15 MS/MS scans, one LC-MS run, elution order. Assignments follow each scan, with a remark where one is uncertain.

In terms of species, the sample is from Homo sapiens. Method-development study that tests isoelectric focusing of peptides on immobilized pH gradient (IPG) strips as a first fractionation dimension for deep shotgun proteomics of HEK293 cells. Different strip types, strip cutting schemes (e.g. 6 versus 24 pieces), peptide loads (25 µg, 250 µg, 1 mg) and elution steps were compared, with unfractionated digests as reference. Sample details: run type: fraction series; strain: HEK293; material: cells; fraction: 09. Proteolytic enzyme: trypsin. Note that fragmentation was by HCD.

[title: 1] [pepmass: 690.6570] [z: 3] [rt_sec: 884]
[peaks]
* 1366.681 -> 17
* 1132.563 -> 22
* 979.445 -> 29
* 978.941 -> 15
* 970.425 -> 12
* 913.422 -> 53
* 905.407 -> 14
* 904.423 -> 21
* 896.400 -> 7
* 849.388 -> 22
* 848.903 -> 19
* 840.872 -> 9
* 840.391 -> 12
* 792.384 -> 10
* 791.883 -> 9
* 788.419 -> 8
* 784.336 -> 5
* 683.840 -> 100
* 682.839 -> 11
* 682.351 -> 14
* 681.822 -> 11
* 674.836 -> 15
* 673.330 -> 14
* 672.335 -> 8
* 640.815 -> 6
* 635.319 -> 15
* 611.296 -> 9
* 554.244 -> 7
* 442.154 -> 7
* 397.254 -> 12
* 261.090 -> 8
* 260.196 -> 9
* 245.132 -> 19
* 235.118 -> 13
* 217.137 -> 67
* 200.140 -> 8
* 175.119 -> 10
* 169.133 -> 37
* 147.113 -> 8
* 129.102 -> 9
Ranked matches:
1. IMQN[+0.9840]TDPHSQEYVEHLK (70%)
2. IMQ[+0.9840]NTDPHSQEYVEHLK (30%)
Positional isomers that this scan does not fully resolve.
Fragment assignments (top candidate): {"683.840": "y(11)++", "217.137": "a(2)+", "913.422": "y(15)++", "979.445": "y(16)++ isotope", "849.388": "y(14)++", "1132.563": "y(9)+", "904.423": "y(15)-H2O++", "245.132": "b(2)+", "1366.681": "y(11)+", "978.941": "y(16)++", "674.836": "y(11)-H2O++", "635.319": "y(10)++", "235.118": "PH internal", "840.391": "y(14)-H2O++", "970.425": "y(16)-NH3++", "397.254": "y(3)+", "792.384": "y(13)++ isotope", "260.196": "y(2)+", "129.102": "y(1)-H2O+", "791.883": "y(13)++", "840.872": "y(14)-NH3++", "147.113": "y(1)+", "788.419": "y(6)+"}

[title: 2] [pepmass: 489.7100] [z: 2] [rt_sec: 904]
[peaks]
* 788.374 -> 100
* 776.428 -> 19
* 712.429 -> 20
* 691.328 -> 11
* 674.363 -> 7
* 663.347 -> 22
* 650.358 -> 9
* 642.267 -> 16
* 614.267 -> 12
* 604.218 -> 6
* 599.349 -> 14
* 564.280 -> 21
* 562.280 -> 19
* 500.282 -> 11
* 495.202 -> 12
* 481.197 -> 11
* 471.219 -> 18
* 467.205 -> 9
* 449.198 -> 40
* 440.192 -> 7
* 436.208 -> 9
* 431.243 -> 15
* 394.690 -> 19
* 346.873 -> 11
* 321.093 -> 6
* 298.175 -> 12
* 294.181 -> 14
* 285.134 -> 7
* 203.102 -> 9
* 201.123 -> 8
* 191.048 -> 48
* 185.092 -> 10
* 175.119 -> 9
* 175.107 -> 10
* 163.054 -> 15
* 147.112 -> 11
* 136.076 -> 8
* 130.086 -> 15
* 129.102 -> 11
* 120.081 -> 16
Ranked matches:
1. [+43.0058]-M[+15.9949]PEMHFK (99%)
Calculated mass: 977.4099 Da
Explained intensity: 53%
Cleavages seen: 6 of 6
Protein's organism: Homo sapiens
Fragment assignments: {"788.374": "y(6)+", "191.048": "b(1)+", "394.690": "y(6)++", "562.280": "y(4)+", "120.081": "Imm-F", "642.267": "PEMHF internal", "431.243": "y(3)+", "130.086": "y(1)-NH3+", "163.054": "a(1)+", "294.181": "y(2)+", "495.202": "PEMH internal", "147.112": "y(1)+", "481.197": "precursor-NH3++", "129.102": "y(1)-H2O+", "691.328": "y(5)+", "285.134": "HF internal"}

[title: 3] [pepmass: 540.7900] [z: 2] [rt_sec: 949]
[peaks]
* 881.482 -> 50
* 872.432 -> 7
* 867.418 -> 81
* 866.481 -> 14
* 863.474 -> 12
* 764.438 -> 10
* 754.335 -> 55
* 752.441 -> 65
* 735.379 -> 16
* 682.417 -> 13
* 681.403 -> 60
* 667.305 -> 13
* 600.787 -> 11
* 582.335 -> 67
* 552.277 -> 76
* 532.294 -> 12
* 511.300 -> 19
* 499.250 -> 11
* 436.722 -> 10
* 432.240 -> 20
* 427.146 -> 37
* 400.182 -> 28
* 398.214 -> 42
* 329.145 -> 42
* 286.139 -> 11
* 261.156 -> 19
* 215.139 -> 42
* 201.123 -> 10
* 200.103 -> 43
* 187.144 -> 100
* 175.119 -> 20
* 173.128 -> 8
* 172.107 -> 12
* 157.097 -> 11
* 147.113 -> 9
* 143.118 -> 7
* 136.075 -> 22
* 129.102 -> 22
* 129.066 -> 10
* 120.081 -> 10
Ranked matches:
1. [+43.0058]-GVEAVAIHGGK (90%)
Calculated mass: 1079.5724 Da
Explained intensity: 53%
Cleavages seen: 8 of 10
Protein's organism: Homo sapiens
Fragment assignments: {"552.277": "b(6)-H2O+", "582.335": "y(6)+", "752.441": "y(8)+", "681.403": "y(7)+", "881.482": "y(9)+", "200.103": "b(2)+", "329.145": "b(3)+", "398.214": "y(4)+", "400.182": "b(4)+", "129.102": "y(1)-H2O+", "432.240": "y(9)-H2O++", "511.300": "y(5)+", "261.156": "y(3)+", "863.474": "y(9)-H2O+", "172.107": "a(2)+", "499.250": "b(5)+", "147.113": "y(1)+"}

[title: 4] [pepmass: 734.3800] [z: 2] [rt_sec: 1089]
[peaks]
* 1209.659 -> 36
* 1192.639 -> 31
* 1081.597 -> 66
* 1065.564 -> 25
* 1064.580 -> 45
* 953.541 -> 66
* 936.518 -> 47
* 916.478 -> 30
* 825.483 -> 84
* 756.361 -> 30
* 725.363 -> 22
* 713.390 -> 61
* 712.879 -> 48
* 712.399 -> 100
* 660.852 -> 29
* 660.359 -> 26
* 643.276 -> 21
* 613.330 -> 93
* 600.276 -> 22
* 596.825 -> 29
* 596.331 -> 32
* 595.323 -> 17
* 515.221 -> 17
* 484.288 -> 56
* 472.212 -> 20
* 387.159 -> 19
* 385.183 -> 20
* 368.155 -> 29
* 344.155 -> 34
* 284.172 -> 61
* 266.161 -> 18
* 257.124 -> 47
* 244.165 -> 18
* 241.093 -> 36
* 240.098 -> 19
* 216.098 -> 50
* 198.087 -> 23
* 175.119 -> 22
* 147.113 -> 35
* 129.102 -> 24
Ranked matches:
1. [+43.0058]-SQQQQLVESLHK (99%)
Calculated mass: 1466.7478 Da
Explained intensity: 72%
Cleavages seen: 9 of 11
Protein's organism: Homo sapiens
Fragment assignments: {"712.399": "y(6)+", "613.330": "y(5)+", "825.483": "y(7)+", "1081.597": "y(9)+", "953.541": "y(8)+", "284.172": "y(2)+", "484.288": "y(4)+", "257.124": "QQ internal", "936.518": "y(8)-NH3+", "1064.580": "y(9)-NH3+", "241.093": "b(2)-H2O+", "1209.659": "y(10)+", "147.113": "y(1)+", "596.331": "y(10)-H2O++", "1192.639": "y(10)-NH3+", "756.361": "b(6)+", "596.825": "y(10)-NH3++", "660.852": "y(11)-NH3++", "660.359": "y(11)-H2O++", "129.102": "y(1)-H2O+", "643.276": "b(5)+", "385.183": "QQQ internal", "387.159": "b(3)+", "266.161": "y(2)-H2O+", "515.221": "b(4)+", "595.323": "y(5)-H2O+"}

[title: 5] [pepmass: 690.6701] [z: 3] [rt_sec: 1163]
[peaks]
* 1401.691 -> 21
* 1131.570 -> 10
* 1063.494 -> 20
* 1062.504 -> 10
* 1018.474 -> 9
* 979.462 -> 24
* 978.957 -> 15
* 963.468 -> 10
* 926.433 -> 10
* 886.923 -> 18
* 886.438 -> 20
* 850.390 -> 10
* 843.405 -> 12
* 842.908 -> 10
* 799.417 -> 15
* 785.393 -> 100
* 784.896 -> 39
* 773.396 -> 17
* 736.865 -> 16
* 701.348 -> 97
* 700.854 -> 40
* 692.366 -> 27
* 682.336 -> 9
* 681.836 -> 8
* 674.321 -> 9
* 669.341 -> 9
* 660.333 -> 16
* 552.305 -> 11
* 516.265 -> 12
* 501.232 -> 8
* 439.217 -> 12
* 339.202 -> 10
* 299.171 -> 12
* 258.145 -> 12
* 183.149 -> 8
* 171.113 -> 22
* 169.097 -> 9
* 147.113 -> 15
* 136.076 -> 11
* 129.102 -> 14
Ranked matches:
1. LGQSDPAPLQHQMDIYQ[+0.9840]K (99%)
Calculated mass: 2068.9888 Da
Explained intensity: 61%
Cleavages seen: 12 of 17
Protein's organism: Homo sapiens
Fragment assignments: {"785.393": "y(13)++", "701.348": "y(11)++", "979.462": "y(17)++ isotope", "171.113": "b(2)+", "1401.691": "y(11)+", "1063.494": "y(8)+", "736.865": "y(12)++", "147.113": "y(1)+", "978.957": "y(17)++", "129.102": "y(1)-H2O+", "299.171": "b(3)+", "843.405": "y(14)++ isotope", "258.145": "y(2)-H2O+", "439.217": "y(3)+", "552.305": "y(4)+", "136.076": "Imm-Y", "339.202": "PLQ internal", "842.908": "y(14)++", "926.433": "y(7)+", "169.097": "PA internal", "501.232": "b(5)+"}

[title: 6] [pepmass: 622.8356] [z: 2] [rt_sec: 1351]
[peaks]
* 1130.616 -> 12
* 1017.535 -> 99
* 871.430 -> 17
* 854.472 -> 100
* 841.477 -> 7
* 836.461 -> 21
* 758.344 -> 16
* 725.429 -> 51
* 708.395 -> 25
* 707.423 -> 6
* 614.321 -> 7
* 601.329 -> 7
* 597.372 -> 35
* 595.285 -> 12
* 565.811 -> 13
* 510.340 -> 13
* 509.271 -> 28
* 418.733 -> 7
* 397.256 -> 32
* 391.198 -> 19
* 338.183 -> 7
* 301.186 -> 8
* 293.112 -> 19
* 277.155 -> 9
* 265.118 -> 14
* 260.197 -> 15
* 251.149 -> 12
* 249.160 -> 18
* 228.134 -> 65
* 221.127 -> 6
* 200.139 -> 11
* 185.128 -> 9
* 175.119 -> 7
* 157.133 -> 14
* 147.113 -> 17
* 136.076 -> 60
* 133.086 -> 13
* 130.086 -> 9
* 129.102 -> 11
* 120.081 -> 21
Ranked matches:
1. [+43.0058]-ALYEQSLHIK (99%)
Calculated mass: 1243.6561 Da
Explained intensity: 81%
Cleavages seen: 9 of 9
Protein's organism: Homo sapiens
Fragment assignments: {"854.472": "y(7)+", "1017.535": "y(8)+", "228.134": "b(2)+", "136.076": "Imm-Y", "725.429": "y(6)+", "597.372": "y(5)+", "397.256": "y(3)+", "509.271": "y(8)++", "836.461": "y(7)-H2O+", "293.112": "YE internal", "391.198": "b(3)+", "249.160": "LY-CO internal", "147.113": "y(1)+", "260.197": "y(2)+", "265.118": "YE-CO internal", "565.811": "y(9)++", "510.340": "y(4)+", "251.149": "LH internal", "1130.616": "y(9)+", "200.139": "a(2)+", "129.102": "y(1)-H2O+", "277.155": "LY internal", "130.086": "y(1)-NH3+", "418.733": "y(7)-H2O++", "338.183": "SLH internal", "614.321": "precursor-NH3++", "707.423": "y(6)-H2O+"}

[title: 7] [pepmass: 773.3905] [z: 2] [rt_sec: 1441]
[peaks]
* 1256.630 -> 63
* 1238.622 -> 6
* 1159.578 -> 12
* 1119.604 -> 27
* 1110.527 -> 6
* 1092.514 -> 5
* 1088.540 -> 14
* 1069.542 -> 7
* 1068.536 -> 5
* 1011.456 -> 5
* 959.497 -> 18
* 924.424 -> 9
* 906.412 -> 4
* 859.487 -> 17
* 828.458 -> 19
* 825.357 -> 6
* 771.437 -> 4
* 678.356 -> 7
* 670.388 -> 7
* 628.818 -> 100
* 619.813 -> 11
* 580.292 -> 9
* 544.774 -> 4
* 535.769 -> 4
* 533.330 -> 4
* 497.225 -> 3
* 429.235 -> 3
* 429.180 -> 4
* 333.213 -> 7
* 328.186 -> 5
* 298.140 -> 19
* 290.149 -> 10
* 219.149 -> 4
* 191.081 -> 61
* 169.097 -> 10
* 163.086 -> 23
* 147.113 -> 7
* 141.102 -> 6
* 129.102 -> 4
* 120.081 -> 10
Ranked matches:
1. [+43.0058]-FVPAEMGTHTVSVK (99%)
Calculated mass: 1544.7657 Da
Explained intensity: 81%
Cleavages seen: 11 of 13
Protein's organism: Homo sapiens
Fragment assignments: {"628.818": "y(12)++", "1256.630": "y(12)+", "191.081": "b(1)+", "163.086": "a(1)+", "828.458": "y(8)+", "298.140": "PAE internal", "959.497": "y(9)+", "1088.540": "y(10)+", "1159.578": "y(11)+", "619.813": "y(12)-H2O++", "169.097": "PA internal", "120.081": "Imm-F", "290.149": "b(2)+", "580.292": "y(11)++", "333.213": "y(3)+", "678.356": "y(13)++", "147.113": "y(1)+", "670.388": "y(6)+", "141.102": "PA-CO internal", "1238.622": "y(12)-H2O+", "429.180": "PAEM internal", "535.769": "y(10)-H2O++", "544.774": "y(10)++", "533.330": "y(5)+", "771.437": "y(7)+", "129.102": "y(1)-H2O+"}

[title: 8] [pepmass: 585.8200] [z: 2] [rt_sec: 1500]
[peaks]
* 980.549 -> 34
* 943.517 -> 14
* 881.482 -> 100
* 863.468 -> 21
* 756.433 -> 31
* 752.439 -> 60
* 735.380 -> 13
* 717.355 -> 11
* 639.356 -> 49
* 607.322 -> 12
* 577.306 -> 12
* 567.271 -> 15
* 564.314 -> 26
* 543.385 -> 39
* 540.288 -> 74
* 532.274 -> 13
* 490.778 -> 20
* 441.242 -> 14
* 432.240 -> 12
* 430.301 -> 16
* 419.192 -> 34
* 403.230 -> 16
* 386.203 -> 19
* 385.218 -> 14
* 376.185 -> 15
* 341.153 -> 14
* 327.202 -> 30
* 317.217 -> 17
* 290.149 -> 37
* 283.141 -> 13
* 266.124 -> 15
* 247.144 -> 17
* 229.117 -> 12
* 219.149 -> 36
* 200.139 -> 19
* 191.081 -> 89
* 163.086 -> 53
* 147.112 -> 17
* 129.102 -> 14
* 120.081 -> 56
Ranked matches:
1. [+43.0058]-FVELVHQQK (90%)
Calculated mass: 1169.6193 Da
Explained intensity: 70%
Cleavages seen: 7 of 8
Protein's organism: Homo sapiens
Fragment assignments: {"881.482": "y(7)+", "191.081": "b(1)+", "540.288": "y(4)+", "752.439": "y(6)+", "120.081": "Imm-F", "163.086": "a(1)+", "639.356": "y(5)+", "290.149": "b(2)+", "980.549": "y(8)+", "419.192": "b(3)+", "863.468": "y(7)-H2O+", "490.778": "y(8)++", "386.203": "y(3)-NH3+", "147.112": "y(1)+", "403.230": "y(3)+", "266.124": "HQ internal", "441.242": "y(7)++", "385.218": "y(3)-H2O+", "129.102": "y(1)-H2O+", "532.274": "b(4)+", "229.117": "VE internal", "432.240": "y(7)-H2O++", "577.306": "precursor-NH3++"}

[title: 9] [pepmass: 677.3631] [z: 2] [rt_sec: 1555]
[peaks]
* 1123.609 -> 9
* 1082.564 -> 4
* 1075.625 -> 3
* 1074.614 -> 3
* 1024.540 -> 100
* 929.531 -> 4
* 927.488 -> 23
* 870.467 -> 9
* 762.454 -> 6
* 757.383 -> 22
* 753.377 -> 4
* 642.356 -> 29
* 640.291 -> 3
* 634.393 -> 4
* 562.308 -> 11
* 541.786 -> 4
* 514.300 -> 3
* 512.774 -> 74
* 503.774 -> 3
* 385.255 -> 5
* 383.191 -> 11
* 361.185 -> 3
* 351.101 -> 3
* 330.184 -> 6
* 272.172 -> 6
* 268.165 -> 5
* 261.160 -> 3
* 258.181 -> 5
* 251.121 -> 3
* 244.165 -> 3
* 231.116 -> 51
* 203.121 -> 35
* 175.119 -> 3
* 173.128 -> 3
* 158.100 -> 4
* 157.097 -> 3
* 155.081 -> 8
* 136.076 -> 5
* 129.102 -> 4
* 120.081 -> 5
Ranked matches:
1. MVVPGLDGAQ[+0.9840]IPR (99%)
Calculated mass: 1352.7122 Da
Explained intensity: 84%
Cleavages seen: 10 of 12
Protein's organism: Homo sapiens
Fragment assignments: {"1024.540": "y(10)+", "512.774": "y(10)++", "231.116": "b(2)+", "203.121": "a(2)+", "642.356": "y(6)+", "927.488": "y(9)+", "757.383": "y(7)+", "383.191": "PGLD internal", "562.308": "y(11)++", "1123.609": "y(11)+", "870.467": "y(8)+", "155.081": "PG internal", "272.172": "y(2)+", "330.184": "b(3)+", "268.165": "PGL internal", "385.255": "y(3)+", "514.300": "y(4)+", "503.774": "y(10)-H2O++", "175.119": "y(1)+"}

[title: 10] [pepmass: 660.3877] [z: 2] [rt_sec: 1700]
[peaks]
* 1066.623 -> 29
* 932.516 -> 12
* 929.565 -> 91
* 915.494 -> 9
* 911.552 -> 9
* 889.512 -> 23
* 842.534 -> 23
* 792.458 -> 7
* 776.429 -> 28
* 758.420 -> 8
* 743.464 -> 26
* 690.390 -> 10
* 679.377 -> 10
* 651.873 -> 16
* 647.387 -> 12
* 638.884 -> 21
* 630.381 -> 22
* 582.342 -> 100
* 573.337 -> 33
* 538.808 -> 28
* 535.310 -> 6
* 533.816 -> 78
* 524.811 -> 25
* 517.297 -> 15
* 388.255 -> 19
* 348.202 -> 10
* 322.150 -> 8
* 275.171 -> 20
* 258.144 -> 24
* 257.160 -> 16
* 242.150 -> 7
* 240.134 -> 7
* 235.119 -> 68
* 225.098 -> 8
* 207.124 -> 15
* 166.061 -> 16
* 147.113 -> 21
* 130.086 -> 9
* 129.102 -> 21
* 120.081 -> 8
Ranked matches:
1. [+43.0058]-LPHSVLLEIQK (99%)
Calculated mass: 1318.7609 Da
Explained intensity: 80%
Cleavages seen: 10 of 10
Protein's organism: Homo sapiens
Fragment assignments: {"582.342": "y(10)++", "929.565": "y(8)+", "533.816": "y(9)++", "235.119": "PH internal", "573.337": "y(10)-H2O++", "1066.623": "y(9)+", "743.464": "y(6)+", "524.811": "y(9)-H2O++", "258.144": "y(2)-NH3+", "842.534": "y(7)+", "630.381": "y(5)+", "129.102": "a(1)+", "147.113": "y(1)+", "275.171": "y(2)+", "388.255": "y(3)+", "651.873": "precursor-NH3++", "257.160": "y(2)-H2O+", "207.124": "PH-CO internal", "517.297": "y(4)+", "932.516": "b(8)+", "647.387": "PHSVLL internal", "690.390": "b(6)+", "130.086": "y(1)-NH3+", "911.552": "y(8)-H2O+", "322.150": "PHS internal", "225.098": "HS internal", "242.150": "IQ internal"}

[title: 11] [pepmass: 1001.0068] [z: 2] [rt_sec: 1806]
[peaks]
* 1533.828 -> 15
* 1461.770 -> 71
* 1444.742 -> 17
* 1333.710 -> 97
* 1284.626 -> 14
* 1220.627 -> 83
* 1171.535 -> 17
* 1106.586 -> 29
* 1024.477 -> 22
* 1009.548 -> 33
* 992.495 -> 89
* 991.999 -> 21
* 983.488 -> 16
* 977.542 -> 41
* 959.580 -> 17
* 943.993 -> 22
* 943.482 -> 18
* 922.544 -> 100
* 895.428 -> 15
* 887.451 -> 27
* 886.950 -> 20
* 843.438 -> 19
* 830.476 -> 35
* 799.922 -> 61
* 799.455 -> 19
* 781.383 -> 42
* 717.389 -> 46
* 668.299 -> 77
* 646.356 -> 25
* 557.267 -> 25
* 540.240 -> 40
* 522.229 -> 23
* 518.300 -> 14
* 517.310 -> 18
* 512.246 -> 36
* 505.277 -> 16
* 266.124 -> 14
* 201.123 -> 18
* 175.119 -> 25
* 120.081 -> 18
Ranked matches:
1. DLSSHQLNEFLAQ[+0.9840]TLQR (75%)
2. DLSSHQLNEFLAQTLQ[+0.9840]R (20%)
Positional isomers that this scan does not fully resolve.
Protein's organism: Homo sapiens
Fragment assignments (top candidate): {"1333.710": "y(11)+", "992.495": "precursor-NH3++", "1220.627": "y(10)+", "668.299": "b(6)+", "1461.770": "y(12)+", "799.922": "y(13)++", "717.389": "y(6)+", "781.383": "b(7)+", "977.542": "y(8)+", "540.240": "b(5)+", "512.246": "a(5)+", "830.476": "y(7)+", "1106.586": "y(9)+", "887.451": "y(15)++ isotope", "175.119": "y(1)+", "646.356": "y(5)+", "522.229": "b(5)-H2O+", "1024.477": "b(9)+", "991.999": "precursor-H2O++", "886.950": "y(15)++", "843.438": "y(14)++", "517.310": "y(4)+", "201.123": "a(2)+", "120.081": "Imm-F", "1444.742": "y(12)-NH3+", "1171.535": "b(10)+", "895.428": "b(8)+", "266.124": "HQ internal", "1284.626": "b(11)+"}

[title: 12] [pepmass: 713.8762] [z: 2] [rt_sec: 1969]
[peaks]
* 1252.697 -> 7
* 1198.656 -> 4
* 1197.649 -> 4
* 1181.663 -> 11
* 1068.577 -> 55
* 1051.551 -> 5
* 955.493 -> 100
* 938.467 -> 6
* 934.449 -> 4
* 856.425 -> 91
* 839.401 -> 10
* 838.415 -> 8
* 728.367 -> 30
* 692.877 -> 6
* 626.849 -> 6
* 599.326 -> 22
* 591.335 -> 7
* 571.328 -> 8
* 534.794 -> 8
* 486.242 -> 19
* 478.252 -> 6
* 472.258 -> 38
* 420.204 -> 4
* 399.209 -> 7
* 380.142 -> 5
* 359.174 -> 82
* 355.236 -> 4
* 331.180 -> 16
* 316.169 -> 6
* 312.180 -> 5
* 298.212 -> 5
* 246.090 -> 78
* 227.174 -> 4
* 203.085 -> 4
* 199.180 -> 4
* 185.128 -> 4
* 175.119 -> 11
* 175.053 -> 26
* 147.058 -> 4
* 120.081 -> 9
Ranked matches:
1. [+43.0058]-MALLVQELSSHR (99%)
Calculated mass: 1425.7398 Da
Explained intensity: 94%
Cleavages seen: 11 of 11
Protein's organism: Homo sapiens
Fragment assignments: {"955.493": "y(8)+", "856.425": "y(7)+", "359.174": "b(3)+", "246.090": "b(2)+", "1068.577": "y(9)+", "472.258": "b(4)+", "728.367": "y(6)+", "175.053": "b(1)+", "599.326": "y(5)+", "486.242": "y(4)+", "331.180": "a(3)+", "175.119": "y(1)+", "1181.663": "y(10)+", "839.401": "y(7)-NH3+", "534.794": "y(9)++", "838.415": "y(7)-H2O+", "571.328": "b(5)+", "591.335": "y(10)++", "1252.697": "y(11)+", "399.209": "y(3)+", "478.252": "y(8)++", "938.467": "y(8)-NH3+", "626.849": "y(11)++", "1051.551": "y(9)-NH3+", "312.180": "y(2)+", "298.212": "ALL internal", "147.058": "a(1)+", "227.174": "LL internal", "420.204": "y(7)-NH3++", "199.180": "LL-CO internal", "185.128": "AL internal"}

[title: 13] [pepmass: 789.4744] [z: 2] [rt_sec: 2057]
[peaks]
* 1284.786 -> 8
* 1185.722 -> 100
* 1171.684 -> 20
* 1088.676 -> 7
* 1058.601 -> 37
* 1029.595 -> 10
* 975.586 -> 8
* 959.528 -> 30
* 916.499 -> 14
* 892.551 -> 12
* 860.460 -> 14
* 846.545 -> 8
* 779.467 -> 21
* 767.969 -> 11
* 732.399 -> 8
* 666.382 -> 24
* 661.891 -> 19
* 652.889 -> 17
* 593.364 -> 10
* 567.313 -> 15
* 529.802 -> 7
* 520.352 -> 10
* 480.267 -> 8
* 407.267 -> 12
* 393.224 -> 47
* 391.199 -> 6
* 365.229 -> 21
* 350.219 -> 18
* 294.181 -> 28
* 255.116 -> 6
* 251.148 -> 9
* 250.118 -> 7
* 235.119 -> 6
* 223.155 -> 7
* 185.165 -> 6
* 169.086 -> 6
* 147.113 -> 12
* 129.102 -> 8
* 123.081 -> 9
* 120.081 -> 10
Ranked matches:
1. [+43.0058]-VLHPLEGAVVIIFK (99%)
Calculated mass: 1576.9341 Da
Explained intensity: 75%
Cleavages seen: 11 of 13
Protein's organism: Homo sapiens
Fragment assignments: {"1185.722": "y(11)+", "393.224": "b(3)+", "1058.601": "b(10)+", "959.528": "b(9)+", "294.181": "y(2)+", "365.229": "a(3)+", "1171.684": "b(11)+", "661.891": "y(12)++", "652.889": "y(12)-H2O++", "567.313": "PLEGAV internal", "860.460": "b(8)+", "147.113": "y(1)+", "407.267": "y(3)+", "593.364": "y(11)++", "520.352": "y(4)+", "120.081": "Imm-F", "251.148": "LH internal", "846.545": "y(8)+", "975.586": "y(9)+", "129.102": "y(1)-H2O+", "732.399": "b(6)+", "480.267": "b(9)++", "529.802": "b(10)++", "1088.676": "y(10)+", "223.155": "LH-CO internal", "235.119": "HP internal"}

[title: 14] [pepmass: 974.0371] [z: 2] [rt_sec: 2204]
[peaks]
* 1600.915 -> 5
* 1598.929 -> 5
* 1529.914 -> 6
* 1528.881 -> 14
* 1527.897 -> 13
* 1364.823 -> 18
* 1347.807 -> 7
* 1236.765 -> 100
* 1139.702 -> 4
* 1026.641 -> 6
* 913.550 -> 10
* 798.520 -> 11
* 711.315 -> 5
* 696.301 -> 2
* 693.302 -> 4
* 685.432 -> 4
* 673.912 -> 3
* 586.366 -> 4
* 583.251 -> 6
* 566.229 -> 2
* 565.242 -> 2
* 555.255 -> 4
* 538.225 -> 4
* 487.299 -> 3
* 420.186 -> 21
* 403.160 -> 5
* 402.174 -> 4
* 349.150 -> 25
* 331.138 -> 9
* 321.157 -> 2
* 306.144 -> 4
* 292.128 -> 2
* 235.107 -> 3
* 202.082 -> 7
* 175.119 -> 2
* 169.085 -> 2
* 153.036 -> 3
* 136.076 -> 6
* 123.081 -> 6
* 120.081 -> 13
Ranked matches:
1. NSFAYQPLLDLVVQLAR (99%)
Calculated mass: 1946.0625 Da
Explained intensity: 88%
Cleavages seen: 13 of 16
Protein's organism: Homo sapiens
Fragment assignments: {"1236.765": "y(11)+", "349.150": "b(3)+", "420.186": "b(4)+", "1364.823": "y(12)+", "1527.897": "y(13)+", "120.081": "Imm-F", "798.520": "y(7)+", "913.550": "y(8)+", "331.138": "b(3)-H2O+", "202.082": "b(2)+", "1347.807": "y(12)-NH3+", "1026.641": "y(9)+", "583.251": "b(5)+", "136.076": "Imm-Y", "1598.929": "y(14)+", "403.160": "b(4)-NH3+", "711.315": "b(6)+", "685.432": "y(6)+", "402.174": "b(4)-H2O+", "555.255": "a(5)+", "586.366": "y(5)+", "1139.702": "y(10)+", "306.144": "SFA internal", "693.302": "b(6)-H2O+", "673.912": "y(12)-H2O++", "235.107": "SF internal", "487.299": "y(4)+", "292.128": "YQ internal", "321.157": "a(3)+", "566.229": "b(5)-NH3+", "175.119": "y(1)+", "565.242": "b(5)-H2O+"}

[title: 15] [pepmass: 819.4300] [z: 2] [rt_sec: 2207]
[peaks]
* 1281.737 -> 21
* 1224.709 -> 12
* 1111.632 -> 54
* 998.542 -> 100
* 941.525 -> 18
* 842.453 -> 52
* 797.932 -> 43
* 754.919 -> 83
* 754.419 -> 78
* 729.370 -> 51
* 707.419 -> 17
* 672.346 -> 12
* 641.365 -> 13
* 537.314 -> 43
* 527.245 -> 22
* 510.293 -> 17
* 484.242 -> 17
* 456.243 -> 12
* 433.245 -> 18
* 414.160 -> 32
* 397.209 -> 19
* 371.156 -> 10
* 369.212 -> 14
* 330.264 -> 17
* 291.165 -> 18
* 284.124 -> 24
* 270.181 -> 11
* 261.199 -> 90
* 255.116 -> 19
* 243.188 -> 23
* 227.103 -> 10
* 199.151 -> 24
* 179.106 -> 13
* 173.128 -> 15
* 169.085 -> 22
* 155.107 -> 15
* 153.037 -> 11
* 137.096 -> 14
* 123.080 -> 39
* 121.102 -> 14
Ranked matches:
1. [+43.0058]-SPEGLLGVLGHMLSGK (90%)
Calculated mass: 1636.8607 Da
Explained intensity: 57%
Cleavages seen: 10 of 15
Protein's organism: Homo sapiens
Fragment assignments: {"998.542": "y(10)+", "754.919": "y(15)++ isotope", "754.419": "y(15)++", "1111.632": "y(11)+", "842.453": "y(8)+", "729.370": "y(7)+", "414.160": "b(4)+", "284.124": "PEG internal", "527.245": "b(5)+", "1281.737": "y(13)+", "397.209": "PEGL internal", "941.525": "y(9)+", "291.165": "y(3)+", "510.293": "PEGLL internal", "641.365": "y(13)++", "672.346": "y(6)+", "1224.709": "y(12)+", "270.181": "LGV internal", "227.103": "PE internal"}